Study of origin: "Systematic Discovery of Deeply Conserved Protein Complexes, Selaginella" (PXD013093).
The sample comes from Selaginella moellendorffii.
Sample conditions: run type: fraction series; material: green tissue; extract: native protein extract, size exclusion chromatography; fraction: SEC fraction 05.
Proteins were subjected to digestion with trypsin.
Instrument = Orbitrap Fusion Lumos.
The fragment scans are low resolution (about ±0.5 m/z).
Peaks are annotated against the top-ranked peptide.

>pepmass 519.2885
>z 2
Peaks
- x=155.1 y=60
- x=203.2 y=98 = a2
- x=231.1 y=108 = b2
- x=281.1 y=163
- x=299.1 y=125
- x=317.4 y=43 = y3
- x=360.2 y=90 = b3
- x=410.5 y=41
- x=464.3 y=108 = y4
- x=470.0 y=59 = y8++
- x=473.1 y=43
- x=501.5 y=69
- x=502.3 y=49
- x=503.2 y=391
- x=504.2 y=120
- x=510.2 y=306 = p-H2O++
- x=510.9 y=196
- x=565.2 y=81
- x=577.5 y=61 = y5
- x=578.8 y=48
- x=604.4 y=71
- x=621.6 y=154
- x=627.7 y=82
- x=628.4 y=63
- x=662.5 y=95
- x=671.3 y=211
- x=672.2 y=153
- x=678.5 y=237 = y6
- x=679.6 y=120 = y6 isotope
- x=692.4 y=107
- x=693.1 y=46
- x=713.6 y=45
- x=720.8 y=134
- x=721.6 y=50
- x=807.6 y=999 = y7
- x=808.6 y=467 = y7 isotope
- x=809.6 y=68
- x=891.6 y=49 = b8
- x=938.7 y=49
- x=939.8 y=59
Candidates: {"VMETIFGLK": "near certain"}
Modified residues: none
Calculated monoisotopic mass: 1036.5627 Da
Precursor mass error: -0.2 ppm
Bonds covered: 7 of 8